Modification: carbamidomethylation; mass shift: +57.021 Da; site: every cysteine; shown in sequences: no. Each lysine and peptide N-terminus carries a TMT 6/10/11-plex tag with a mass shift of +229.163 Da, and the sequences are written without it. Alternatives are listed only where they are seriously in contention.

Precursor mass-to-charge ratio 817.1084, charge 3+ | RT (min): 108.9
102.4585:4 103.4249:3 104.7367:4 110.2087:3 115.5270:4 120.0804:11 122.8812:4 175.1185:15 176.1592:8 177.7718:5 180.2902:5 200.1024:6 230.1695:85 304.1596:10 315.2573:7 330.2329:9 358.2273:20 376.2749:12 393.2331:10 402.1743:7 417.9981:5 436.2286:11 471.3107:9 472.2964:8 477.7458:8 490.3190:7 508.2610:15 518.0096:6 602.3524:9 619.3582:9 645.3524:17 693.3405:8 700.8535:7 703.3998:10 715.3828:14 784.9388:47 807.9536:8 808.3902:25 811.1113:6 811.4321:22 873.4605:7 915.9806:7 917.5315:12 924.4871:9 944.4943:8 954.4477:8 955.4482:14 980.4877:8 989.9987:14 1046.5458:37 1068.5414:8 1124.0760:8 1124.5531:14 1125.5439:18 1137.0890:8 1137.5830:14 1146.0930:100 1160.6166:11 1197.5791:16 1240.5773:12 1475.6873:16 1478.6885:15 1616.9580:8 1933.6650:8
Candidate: QLMTLTNELSQARDENK (0.99)
PTMs: only the fixed ones; Formula: C97[13C]8H179N27[15N]2O35S; Theoretical neutral mass: 2448.3048 Da; Matched intensity: 37%; Bond coverage: 9 of 16; From protein: FERM domain-containing protein (EZR, A0ABI7YBG6); Measured neutral mass: 2448.303 Da
Ion assignments: {"376.2749": "y1", "490.3190": "y2", "619.3582": "y3", "645.3524": "y9^2", "924.4871": "y14^2", "989.9987": "y15^2", "1046.5458": "y16^2", "358.2273": "b1", "471.3107": "b2", "602.3524": "b3", "703.3998": "b4", "917.5315": "b6", "1160.6166": "b8", "915.9806": "b14^2", "873.4605": "y5-17", "944.4943": "y6-17", "330.2329": "a1", "811.1113": "parent-18^3", "811.4321": "parent-17^3", "230.1695": "whole tag"}

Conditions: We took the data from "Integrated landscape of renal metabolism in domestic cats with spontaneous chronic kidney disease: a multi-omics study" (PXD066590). The sample under study is from Felis catus. Conditions of this sample: material: kidney cortex. Digestion was done with trypsin. Analysis was carried out on Orbitrap Fusion Lumos.